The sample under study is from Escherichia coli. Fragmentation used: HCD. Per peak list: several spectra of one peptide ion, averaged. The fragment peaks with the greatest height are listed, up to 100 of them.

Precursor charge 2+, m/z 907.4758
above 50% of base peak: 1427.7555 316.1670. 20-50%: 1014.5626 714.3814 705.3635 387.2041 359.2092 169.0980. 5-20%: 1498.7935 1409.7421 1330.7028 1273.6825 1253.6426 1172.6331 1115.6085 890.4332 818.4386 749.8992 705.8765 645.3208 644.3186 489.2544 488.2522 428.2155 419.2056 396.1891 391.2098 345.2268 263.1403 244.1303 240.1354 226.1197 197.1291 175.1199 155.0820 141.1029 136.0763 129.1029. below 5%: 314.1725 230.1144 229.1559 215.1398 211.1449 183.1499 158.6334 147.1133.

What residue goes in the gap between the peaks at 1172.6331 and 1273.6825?
The match is threonine (T): gap 101.0494, residue mass 101.0477.

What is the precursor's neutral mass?
Using (m/z − 1.00728) × 2, the mass is 1812.937 Da.

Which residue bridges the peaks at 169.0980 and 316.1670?
Subtraction gives 147.0690, which matches the residue mass of phenylalanine (F) (147.0684).

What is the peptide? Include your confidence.
PAFAPGTGTPVIGGLTSDR [99%]

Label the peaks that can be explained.
m/z 141.1029: a2
m/z 155.0820: int. PG
m/z 169.0980: b2
m/z 175.1199: y1
m/z 197.1291: int. PV
m/z 215.1398: int. LT
m/z 226.1197: int. APG
m/z 316.1670: b3
m/z 359.2092: a4
m/z 387.2041: b4
m/z 714.3814: y15^2
m/z 749.8992: y16^2
m/z 818.4386: y8
m/z 1014.5626: y10
m/z 1115.6085: y11
m/z 1172.6331: y12
m/z 1273.6825: y13
m/z 1330.7028: y14
m/z 1409.7421: y15-H2O
m/z 1427.7555: y15
m/z 1498.7935: y16

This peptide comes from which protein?
Agmatinase (speB, P60651), residues 236 to 254.